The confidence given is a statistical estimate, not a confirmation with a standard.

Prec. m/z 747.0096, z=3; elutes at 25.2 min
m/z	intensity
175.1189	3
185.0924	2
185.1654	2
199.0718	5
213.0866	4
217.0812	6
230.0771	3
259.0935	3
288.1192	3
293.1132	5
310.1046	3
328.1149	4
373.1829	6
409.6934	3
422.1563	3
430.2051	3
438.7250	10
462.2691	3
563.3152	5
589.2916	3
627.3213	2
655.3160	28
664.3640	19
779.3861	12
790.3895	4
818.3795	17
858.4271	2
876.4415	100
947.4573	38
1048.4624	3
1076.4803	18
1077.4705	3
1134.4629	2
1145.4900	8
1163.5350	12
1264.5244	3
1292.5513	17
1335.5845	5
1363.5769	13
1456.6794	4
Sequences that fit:
#1 RTDGPQYEESEAPDTTSSIR: 99%
Intensity explained: 75%; Cleavages seen: 11 of 19; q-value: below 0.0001; Taxon: Sordaria macrospora; Observed mass: 2238.007 Da; Stretches of unproven order: R1-D3, P5-Q6, E8-E11, S17-I19
Assignments:
- y8, 876.4415
- b6, 655.3160
- y6, 664.3640
- b7, 818.3795
- b11, 1292.5513
- b12, 1363.5769
- y7, 779.3861
- y8 2+, 438.7250
- b10-H2O, 1145.4900
- b3, 373.1829
- internal TD, 217.0812
- internal YE, 293.1132
- internal TD-H2O, 199.0718
- y5, 563.3152
- a12, 1335.5845
- internal PD, 213.0866
- a7, 790.3895
- internal YEE, 422.1563
- y1, 175.1189
- b4, 430.2051
- y4, 462.2691
- internal EE, 259.0935
- internal SEA, 288.1192
- b7 2+, 409.6934
- y8-H2O, 858.4271
- a6, 627.3213
- internal PD-CO, 185.0924

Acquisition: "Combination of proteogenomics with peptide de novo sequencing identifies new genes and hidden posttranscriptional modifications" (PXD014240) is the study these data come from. Organism: Sordaria macrospora. The sample: strain: R19027 (wild type); genotype: wild type; genome: PRJNA391581; material: mycelium; time: 7 days; medium: BMM liquid medium; method: trypsin digestion, pH 8. The proteins underwent trypsin digestion.